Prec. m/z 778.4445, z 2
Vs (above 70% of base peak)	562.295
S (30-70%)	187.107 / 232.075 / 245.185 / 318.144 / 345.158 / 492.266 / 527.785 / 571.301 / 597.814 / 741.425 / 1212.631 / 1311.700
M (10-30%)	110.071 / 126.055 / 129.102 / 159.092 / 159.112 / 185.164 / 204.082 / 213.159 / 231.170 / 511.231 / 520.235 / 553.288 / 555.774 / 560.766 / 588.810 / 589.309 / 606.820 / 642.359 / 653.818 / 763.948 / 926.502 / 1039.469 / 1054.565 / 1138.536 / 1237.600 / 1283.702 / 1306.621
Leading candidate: ATAERLVGQGASAVLL, 0.99
Modifications: none; Molecular formula: C67H118N20O22; Precursor mass error: +1.0 ppm; Explained intensity: 54%; Bonds covered: 8 of 15; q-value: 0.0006; Protein match: 3-hydroxyacyl-CoA dehydrogenase type-2 (HSD17B10, Q99714); Location: 25-40; Measured neutral mass: 1554.874 Da
Peak identities: [(562.30, "b12-H2O²⁺"), (1212.63, "b13"), (741.43, "b7"), (245.19, "y2"), (1311.70, "b14"), (597.81, "b13-H2O²⁺"), (571.30, "b12²⁺"), (527.79, "b11²⁺"), (492.27, "b10²⁺"), (926.50, "b9"), (213.16, "internal LV"), (1054.57, "b11"), (1283.70, "a14"), (185.16, "internal LV-CO"), (642.36, "b6"), (606.82, "b13²⁺")]

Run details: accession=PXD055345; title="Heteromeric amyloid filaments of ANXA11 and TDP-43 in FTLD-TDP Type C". The sample was obtained from Homo sapiens. Conditions of this sample: material: prefrontal cortex, sarkosyl-insoluble filament extract; clinical group: FTLD-TDP type C; extract: sarkosyl-insoluble, chymotrypsin digest; fraction: 4. For digestion, chymotrypsin was used. Precursors were fragmented using HCD; instrument: Q Exactive Plus.